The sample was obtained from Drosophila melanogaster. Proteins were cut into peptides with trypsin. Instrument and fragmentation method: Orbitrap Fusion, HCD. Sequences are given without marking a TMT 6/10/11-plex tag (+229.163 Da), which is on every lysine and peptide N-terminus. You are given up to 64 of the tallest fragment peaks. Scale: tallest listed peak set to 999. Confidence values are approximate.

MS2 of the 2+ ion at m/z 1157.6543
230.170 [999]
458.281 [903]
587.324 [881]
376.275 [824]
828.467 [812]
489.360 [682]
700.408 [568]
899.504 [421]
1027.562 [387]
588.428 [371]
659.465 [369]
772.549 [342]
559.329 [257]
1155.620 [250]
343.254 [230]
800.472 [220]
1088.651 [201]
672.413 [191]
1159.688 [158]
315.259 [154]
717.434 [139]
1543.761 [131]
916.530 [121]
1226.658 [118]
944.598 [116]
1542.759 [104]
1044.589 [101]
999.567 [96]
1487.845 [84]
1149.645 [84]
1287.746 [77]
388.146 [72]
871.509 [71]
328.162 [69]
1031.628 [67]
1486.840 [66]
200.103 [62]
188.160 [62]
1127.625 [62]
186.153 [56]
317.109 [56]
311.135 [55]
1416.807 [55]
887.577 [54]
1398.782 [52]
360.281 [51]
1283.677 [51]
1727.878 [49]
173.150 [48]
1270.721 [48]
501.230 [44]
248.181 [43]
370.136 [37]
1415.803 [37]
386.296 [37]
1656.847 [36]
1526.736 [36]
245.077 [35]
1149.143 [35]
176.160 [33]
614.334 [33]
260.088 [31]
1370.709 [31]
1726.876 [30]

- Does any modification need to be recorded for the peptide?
  No, none to report.

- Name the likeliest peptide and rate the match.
  LDELQAQQAGSGDIAVLK
Certainty: very strong

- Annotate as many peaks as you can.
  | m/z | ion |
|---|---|
| 200.103 | int(QA) |
| 230.170 | whole tag |
| 245.077 | int(DE) |
| 260.088 | int(SGD) |
| 315.259 | a1 |
| 317.109 | int(GSGD) |
| 328.162 | int(QAQ) |
| 343.254 | b1 |
| 376.275 | y1 |
| 458.281 | b2 |
| 489.360 | y2 |
| 559.329 | a3 |
| 587.324 | b3 |
| 588.428 | y3 |
| 659.465 | y4 |
| 672.413 | a4 |
| 700.408 | b4 |
| 772.549 | y5 |
| 800.472 | a5 |
| 828.467 | b5 |
| 871.509 | a6 |
| 887.577 | y6 |
| 899.504 | b6 |
| 944.598 | y7 |
| 999.567 | a7 |
| 1027.562 | b7 |
| 1031.628 | y8 |
| 1088.651 | y9 |
| 1127.625 | a8 |
| 1149.143 | prec-NH3++ |
| 1149.645 | prec-NH3++ M+1 |
| 1155.620 | b8 |
| 1159.688 | y10 |
| 1226.658 | b9 |
| 1270.721 | y11-NH3 |
| 1283.677 | b10 |
| 1287.746 | y11 |
| 1370.709 | b11 |
| 1398.782 | y12-NH3 |
| 1415.803 | y12 |
| 1416.807 | y12 M+1 |
| 1486.840 | y13 |
| 1487.845 | y13 M+1 |
| 1542.759 | b13 |
| 1543.761 | b13 M+1 |
| 1726.876 | b15 |
| 1727.878 | b15 M+1 |